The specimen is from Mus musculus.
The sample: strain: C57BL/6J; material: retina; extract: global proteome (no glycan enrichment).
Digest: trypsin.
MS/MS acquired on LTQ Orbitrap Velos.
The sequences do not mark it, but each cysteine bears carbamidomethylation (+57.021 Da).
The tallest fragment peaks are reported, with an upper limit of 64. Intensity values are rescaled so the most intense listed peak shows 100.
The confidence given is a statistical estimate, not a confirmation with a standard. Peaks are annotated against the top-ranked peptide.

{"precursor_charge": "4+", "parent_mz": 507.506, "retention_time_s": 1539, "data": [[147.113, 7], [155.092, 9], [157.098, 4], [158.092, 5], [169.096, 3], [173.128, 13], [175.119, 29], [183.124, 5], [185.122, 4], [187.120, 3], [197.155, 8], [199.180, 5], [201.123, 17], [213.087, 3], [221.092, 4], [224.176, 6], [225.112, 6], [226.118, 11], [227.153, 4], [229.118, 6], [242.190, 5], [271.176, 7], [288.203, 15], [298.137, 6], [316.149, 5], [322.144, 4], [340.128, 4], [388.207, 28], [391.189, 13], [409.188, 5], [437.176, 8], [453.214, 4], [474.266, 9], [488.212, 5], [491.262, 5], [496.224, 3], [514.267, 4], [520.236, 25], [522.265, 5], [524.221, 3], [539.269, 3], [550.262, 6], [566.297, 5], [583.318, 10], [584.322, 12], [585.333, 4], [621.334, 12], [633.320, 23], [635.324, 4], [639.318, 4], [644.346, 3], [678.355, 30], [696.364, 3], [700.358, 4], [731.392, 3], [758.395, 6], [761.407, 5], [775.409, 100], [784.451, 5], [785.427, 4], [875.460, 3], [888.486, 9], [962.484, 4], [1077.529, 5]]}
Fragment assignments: y1 175.119; y3 391.189; y4 520.236; y5 633.320; y6 761.407; y7 875.460; y8 962.484; y9 1077.529; y9^2+ 539.269; y11^2+ 639.318; y1-NH3 158.092; a2 157.098; int SLD 316.149; int PDSH 437.176; int PDSHL 550.262
Best match: SPDSHLLSLDSNKIESER - near certain
Mods: none | Chemical formula: C84H139N25O33 | Theoretical neutral mass: 2025.9967 Da | Matched intensity: 25% | Protein's organism: Mus musculus | Order not shown by the fragments: S1-L7, S8-L9, S16-E17